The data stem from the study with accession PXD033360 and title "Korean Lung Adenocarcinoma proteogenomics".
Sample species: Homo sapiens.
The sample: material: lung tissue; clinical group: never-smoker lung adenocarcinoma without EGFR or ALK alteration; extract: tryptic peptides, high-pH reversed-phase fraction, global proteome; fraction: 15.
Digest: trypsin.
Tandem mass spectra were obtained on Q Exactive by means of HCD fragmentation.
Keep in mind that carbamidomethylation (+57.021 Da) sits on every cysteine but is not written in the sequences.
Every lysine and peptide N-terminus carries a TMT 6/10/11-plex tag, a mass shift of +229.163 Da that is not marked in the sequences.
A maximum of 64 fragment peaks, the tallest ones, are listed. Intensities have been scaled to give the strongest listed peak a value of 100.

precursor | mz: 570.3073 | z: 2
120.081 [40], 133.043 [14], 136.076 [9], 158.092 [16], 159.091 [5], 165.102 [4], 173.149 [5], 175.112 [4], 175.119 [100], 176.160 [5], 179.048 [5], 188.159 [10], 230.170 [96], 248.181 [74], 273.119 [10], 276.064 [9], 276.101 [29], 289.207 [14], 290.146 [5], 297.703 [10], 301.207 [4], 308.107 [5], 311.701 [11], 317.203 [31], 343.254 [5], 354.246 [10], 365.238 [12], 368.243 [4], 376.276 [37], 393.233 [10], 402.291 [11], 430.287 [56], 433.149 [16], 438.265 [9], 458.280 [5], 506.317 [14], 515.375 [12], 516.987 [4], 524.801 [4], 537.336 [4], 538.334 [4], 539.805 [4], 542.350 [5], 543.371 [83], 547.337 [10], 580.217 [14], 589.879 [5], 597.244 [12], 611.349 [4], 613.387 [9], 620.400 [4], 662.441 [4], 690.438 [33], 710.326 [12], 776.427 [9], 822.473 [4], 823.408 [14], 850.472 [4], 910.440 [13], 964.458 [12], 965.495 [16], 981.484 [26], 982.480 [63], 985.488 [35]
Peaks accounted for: 175.119 y1, 230.170 whole tag, 543.371 b3, 430.287 b2, 120.081 imm(F), 690.438 b4, 317.203 b1, 965.495 b6, 158.092 y1-NH3, 433.149 y3-NH3, 823.408 y6, 289.207 a1, 580.217 y4-NH3, 133.043 imm(C(cam)), 597.244 y4, 710.326 y5, 515.375 a3, 402.291 a2, 273.119 y2-NH3, 276.064 internal CD, 290.146 y2, 308.107 internal FC, 662.441 a4, 822.473 a5, 850.472 b5
Peptide call: SLLFCDR - very high
Mods: only the fixed ones; Elemental formula: C47[13C]4H83N12[15N]O14S; Mass error: -0.6 ppm; Intensity explained: 56%; Bond coverage: 6 of 6; Species: Homo sapiens; Precursor neutral mass: 1138.600 Da